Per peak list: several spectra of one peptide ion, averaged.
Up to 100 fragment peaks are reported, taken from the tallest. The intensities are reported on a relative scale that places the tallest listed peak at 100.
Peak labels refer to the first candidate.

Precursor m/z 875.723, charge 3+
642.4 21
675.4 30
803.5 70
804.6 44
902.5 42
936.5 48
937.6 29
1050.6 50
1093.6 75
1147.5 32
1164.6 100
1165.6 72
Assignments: y8 936.5; y9 1050.6; y10 1164.6; b5 675.4; b7-H3PO4 803.5; b7-H3PO4 isotope 804.6; y8 isotope 937.6; y10 isotope 1165.6
Proposed peptides: {"SYS(+79.97)KELINTDMVNNDNQFGDLK": "40%", "S(+79.97)YSKELINTDMVNNDNQFGDLK": "30%", "SY(+79.97)SKELINTDMVNNDNQFGDLK": "15%", "SYSKELINT(+79.97)DMVNNDNQFGDLK": "10%"}
The doubt is over which residue is modified.

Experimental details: The sample under study is from Plasmodium falciparum. Dissociation method: CID. Fragment tolerance: 0.5 m/z.